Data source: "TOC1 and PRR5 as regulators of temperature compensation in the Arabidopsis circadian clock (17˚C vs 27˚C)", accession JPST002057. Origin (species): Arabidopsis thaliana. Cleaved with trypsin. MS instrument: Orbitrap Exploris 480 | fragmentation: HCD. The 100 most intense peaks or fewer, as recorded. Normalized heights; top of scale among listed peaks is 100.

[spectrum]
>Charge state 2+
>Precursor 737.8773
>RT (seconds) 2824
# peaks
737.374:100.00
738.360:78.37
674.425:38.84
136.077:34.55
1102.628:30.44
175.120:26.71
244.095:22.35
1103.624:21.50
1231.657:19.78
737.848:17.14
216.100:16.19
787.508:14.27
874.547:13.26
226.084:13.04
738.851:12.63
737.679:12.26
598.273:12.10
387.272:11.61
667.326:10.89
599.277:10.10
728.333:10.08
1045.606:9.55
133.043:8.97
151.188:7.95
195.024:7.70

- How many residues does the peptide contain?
  14 residues.

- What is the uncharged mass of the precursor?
  Applying (m/z − 1.00728) × 2 yields 1473.740 Da.

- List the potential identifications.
  NEEGGNSISTVVLR, probability 99%

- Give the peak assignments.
  y1 175.120, a2 216.100, b2-H2O 226.084, b2 244.095, y3 387.272, y6 674.425, y7 787.508, y8 874.547, y10 1045.606, y11 1102.628, y11 M+1 1103.624, y12 1231.657